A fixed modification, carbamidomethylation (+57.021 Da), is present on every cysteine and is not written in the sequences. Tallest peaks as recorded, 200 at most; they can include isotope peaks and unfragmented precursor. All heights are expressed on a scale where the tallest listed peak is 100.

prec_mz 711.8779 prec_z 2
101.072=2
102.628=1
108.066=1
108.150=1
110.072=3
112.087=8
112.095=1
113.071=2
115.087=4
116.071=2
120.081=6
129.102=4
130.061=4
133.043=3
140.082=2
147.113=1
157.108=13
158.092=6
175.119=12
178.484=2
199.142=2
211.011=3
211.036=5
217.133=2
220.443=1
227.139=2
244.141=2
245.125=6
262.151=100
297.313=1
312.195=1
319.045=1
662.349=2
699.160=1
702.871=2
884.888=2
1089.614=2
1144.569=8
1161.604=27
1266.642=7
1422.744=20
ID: RPFFNIVATDSR (confidence 0.90)
Mods: none | Elemental formula: C64H99N19O18 | Calculated mass: 1421.7415 Da | Intensity explained: 79% | Protein: Small ribosomal subunit protein bS16 (rpsP, Q0KD81) | Position in protein: 14-25 | Observed mass: 1421.741 Da | Order not fixed by the main ion series: P2-D10
Fragment annotation:
m/z 112.087: Imm-R-NH3
m/z 120.081: Imm-F
m/z 157.108: y1-H2O
m/z 158.092: y1-NH3
m/z 175.119: y1
m/z 244.141: y2-H2O
m/z 245.125: y2-NH3
m/z 262.151: y2
m/z 702.871: prec-H2O++
m/z 1144.569: b10-NH3
m/z 1161.604: b10
m/z 1266.642: y11
m/z 1422.744: prec

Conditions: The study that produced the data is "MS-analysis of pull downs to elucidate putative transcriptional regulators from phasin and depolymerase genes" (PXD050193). In terms of species, the sample is from Cupriavidus necator H16. Recorded for this sample: strain: Re2058/pCB113 (derived from H16); material: promoter pull-down eluate from crude protein extract; medium: mineral salts medium with canola oil and urea; treatment: promoter DNA pull-down. The proteins underwent trypsin digestion. Note that the instrument was Q Exactive HF. Where isotope peaks gave a fragment's charge, it was converted to its singly charged m/z.